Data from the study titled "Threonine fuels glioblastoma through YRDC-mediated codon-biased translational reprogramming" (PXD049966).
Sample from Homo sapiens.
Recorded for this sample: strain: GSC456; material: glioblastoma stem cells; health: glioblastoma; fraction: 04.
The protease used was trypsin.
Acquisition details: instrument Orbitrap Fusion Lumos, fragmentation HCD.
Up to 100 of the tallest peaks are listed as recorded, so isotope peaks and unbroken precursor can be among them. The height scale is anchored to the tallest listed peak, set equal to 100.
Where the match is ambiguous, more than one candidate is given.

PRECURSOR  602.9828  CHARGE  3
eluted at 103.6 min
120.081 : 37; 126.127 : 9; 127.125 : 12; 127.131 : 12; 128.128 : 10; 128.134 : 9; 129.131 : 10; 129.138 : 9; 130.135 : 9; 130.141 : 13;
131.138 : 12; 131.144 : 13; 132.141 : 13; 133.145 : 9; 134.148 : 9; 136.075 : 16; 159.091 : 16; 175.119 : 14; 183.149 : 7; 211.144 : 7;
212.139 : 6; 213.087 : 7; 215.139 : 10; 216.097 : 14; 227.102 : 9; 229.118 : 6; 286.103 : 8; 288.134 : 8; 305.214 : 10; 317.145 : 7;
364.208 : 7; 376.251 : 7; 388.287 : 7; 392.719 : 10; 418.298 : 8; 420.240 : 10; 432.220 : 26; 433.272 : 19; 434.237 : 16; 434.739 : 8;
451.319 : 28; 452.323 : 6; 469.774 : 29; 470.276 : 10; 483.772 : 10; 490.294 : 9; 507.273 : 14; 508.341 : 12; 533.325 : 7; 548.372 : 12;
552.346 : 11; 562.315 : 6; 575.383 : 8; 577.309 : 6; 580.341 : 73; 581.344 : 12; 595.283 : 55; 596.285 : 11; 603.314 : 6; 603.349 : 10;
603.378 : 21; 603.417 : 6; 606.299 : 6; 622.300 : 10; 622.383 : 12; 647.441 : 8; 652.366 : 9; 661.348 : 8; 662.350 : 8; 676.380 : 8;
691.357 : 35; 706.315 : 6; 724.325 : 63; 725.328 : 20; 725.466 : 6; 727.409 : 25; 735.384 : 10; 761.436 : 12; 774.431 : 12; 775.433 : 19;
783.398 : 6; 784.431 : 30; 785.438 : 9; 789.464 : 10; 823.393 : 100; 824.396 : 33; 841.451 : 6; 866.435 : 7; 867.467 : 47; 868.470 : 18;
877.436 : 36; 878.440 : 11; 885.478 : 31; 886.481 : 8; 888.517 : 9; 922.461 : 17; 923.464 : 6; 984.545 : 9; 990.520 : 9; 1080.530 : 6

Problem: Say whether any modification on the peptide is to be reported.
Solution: Yes, record a TMTpro tag on the N-terminus.

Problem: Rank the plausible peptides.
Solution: [TMTpro]-AGFFGTVVEYGAER (confidence 0.99)

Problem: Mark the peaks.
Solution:
m/z 175.119: y1
m/z 432.220: y4
m/z 595.283: y5
m/z 724.325: y6
m/z 823.393: y7
m/z 922.461: y8
m/z 1080.530: y10
m/z 376.251: b1
m/z 433.272: b2
m/z 580.341: b3
m/z 727.409: b4
m/z 784.431: b5
m/z 885.478: b6
m/z 984.545: b7
m/z 706.315: y6-H2O
m/z 867.467: b6-H2O
m/z 552.346: a3
m/z 229.118: internal VE
m/z 120.081: imm F
m/z 136.075: imm Y
m/z 305.214: intact tag
m/z 126.127: reporter ion
m/z 127.125: reporter ion
m/z 127.131: reporter ion
m/z 128.128: reporter ion
m/z 128.134: reporter ion
m/z 129.131: reporter ion
m/z 129.138: reporter ion
m/z 130.135: reporter ion
m/z 130.141: reporter ion
m/z 131.138: reporter ion
m/z 131.144: reporter ion
m/z 132.141: reporter ion
m/z 133.145: reporter ion
m/z 134.148: reporter ion
m/z 581.344: b3+i
m/z 596.285: y5+i
m/z 725.328: y6+i
m/z 785.438: b5+i
m/z 824.396: y7+i
m/z 868.470: b6-H2O+i
m/z 886.481: b6+i
m/z 923.464: y8+i

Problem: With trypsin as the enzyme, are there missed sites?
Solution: There are none.

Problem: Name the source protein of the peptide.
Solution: DnaJ homolog subfamily C member 11 (DNAJC11, Q9NVH1), residues 328 to 341.

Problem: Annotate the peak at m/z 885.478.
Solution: The ion observed at m/z 885.478 is b6. It represents the first 6 residues (AGFFGT), charge 1+.

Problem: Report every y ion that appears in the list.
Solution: y1, y4, y5, y6, y7, y8 and y10.